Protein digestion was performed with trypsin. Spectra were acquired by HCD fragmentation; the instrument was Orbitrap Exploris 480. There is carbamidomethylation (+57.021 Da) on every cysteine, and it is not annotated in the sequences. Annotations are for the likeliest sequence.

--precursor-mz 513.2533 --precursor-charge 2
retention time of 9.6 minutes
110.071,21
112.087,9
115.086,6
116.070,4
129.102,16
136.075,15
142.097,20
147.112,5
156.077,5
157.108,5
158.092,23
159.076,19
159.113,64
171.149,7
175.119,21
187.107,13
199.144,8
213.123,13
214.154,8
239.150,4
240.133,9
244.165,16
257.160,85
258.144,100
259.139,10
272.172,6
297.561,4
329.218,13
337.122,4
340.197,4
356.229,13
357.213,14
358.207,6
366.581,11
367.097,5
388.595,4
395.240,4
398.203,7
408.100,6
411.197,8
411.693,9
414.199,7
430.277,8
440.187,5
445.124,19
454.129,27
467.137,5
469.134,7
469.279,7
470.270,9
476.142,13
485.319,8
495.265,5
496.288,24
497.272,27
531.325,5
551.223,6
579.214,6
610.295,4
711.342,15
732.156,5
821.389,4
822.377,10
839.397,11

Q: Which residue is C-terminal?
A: Lysine (K).

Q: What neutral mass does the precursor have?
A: 1024.492 Da, the result of (m/z minus 1.00728) times 2.

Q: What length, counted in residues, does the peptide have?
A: Residues: 9.

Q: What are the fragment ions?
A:
110.071  immonium H
129.102  y1-H2O
147.112  y1
159.113  a2
187.107  b2
244.165  y2
398.203  b4-H2O
411.197  y7-H2O^2+
411.693  y7-NH3^2+
495.265  y4
610.295  y5
711.342  y6
821.389  y7-H2O
822.377  y7-NH3
839.397  y7

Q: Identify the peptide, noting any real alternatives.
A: SVQTDNHPK, 0.99

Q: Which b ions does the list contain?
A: b2.

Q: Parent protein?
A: Neurotrimin (NTM, Q58DA5), residues 116 to 124; it is shared, with other genes numbering 2.

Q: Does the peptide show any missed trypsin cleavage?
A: No, none.